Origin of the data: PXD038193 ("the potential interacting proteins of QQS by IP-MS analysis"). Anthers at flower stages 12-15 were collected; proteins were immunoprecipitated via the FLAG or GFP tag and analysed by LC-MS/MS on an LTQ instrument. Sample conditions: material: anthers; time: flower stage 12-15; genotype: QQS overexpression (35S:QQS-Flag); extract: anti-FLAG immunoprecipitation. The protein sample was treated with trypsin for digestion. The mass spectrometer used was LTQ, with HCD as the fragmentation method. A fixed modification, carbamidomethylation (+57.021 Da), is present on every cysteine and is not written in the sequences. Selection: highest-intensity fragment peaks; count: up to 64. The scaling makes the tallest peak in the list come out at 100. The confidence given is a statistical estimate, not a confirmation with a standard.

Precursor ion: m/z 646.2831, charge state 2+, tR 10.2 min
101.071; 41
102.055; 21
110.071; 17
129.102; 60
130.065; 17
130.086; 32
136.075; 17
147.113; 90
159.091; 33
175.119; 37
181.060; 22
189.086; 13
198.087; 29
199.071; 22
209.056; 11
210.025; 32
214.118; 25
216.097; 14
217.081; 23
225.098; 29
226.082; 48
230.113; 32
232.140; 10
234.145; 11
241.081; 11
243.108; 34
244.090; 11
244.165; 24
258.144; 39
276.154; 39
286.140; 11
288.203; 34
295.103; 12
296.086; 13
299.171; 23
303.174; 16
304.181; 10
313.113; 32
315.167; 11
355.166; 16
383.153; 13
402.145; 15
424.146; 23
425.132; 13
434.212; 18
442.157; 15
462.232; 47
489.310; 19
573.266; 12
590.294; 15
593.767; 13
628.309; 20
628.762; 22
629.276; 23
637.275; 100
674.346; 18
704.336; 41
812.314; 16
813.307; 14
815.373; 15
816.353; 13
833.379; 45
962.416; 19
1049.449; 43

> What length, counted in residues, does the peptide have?
It has 10 residues.

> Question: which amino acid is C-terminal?
That is lysine (K).

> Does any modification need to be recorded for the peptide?
No reportable modification.

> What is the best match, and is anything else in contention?
QNSEENQWEK (99%)

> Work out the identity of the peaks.
147.113 (y1); 276.154 (y2); 462.232 (y3); 590.294 (y4); 704.336 (y5); 833.379 (y6); 962.416 (y7); 1049.449 (y8); 243.108 (b2); 129.102 (y1-H2O); 130.086 (y1-NH3); 258.144 (y2-H2O); 573.266 (y4-NH3); 815.373 (y6-H2O); 816.353 (y6-NH3); 225.098 (b2-H2O); 226.082 (b2-NH3); 313.113 (b3-NH3); 442.157 (b4-NH3); 812.314 (b7-H2O); 813.307 (b7-NH3); 101.071 (a1); 637.275 (p-H2O^2+); 189.086 (int SE-CO); 199.071 (int SE-H2O); 216.097 (int EN-CO); 217.081 (int SE); 244.090 (int EN); 102.055 (E immonium); 159.091 (W immonium)

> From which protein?
Putative serine protease-like protein (Q8RWB6), residues 63 to 72.

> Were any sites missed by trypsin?
There are none.